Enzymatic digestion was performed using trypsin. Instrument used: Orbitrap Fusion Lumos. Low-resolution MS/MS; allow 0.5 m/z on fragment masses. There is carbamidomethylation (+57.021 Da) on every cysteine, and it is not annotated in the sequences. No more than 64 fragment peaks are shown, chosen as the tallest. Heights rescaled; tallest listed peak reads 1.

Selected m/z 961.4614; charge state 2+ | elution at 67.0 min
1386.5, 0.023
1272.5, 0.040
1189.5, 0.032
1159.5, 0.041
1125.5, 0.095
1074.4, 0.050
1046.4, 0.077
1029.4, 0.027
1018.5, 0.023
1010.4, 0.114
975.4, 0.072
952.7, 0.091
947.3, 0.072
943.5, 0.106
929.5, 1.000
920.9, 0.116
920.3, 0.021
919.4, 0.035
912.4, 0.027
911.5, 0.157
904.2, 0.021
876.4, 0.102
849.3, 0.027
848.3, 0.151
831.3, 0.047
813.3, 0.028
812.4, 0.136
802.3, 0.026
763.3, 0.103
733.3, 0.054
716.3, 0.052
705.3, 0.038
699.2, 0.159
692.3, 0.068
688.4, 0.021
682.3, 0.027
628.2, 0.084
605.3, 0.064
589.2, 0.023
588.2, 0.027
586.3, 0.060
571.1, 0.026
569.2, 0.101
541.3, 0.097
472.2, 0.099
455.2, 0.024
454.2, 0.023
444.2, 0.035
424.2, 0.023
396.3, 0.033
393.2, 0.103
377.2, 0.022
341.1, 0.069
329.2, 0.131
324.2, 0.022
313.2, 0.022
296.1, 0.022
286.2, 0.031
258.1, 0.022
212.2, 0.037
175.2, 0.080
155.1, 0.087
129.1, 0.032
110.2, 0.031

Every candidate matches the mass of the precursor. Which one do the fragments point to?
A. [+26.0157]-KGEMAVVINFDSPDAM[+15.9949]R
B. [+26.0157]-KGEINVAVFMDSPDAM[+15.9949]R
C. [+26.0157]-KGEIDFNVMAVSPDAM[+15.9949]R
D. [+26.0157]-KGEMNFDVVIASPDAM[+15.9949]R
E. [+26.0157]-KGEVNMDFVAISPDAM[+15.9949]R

Selected: D, [+26.0157]-KGEMNFDVVIASPDAM[+15.9949]R. Matched b and y ions stand at 8 for A, 9 for B, 11 for C, 19 for D and 11 for E.

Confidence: good
Peak assignments:
| m/z | ion |
|---|---|
| 175.2 | y1 |
| 393.2 | y3 |
| 605.3 | y5 |
| 692.3 | y6 |
| 763.3 | y7 |
| 876.4 | y8 |
| 975.4 | y9 |
| 1189.5 | y11 |
| 155.1 | b1 |
| 212.2 | b2 |
| 341.1 | b3 |
| 472.2 | b4 |
| 586.3 | b5 |
| 733.3 | b6 |
| 848.3 | b7 |
| 947.3 | b8 |
| 1046.4 | b9 |
| 1159.5 | b10 |
| 588.2 | y5-NH3 |
| 324.2 | b3-NH3 |
| 454.2 | b4-H2O |
| 455.2 | b4-NH3 |
| 569.2 | b5-NH3 |
| 716.3 | b6-NH3 |
| 831.3 | b7-NH3 |
| 929.5 | b8-H2O |
| 1029.4 | b9-NH3 |
| 313.2 | a3 |
| 444.2 | a4 |
| 705.3 | a6 |
| 919.4 | a8 |
| 1018.5 | a9 |
| 952.7 | parent-H2O 2+ |
| 849.3 | b7 13C |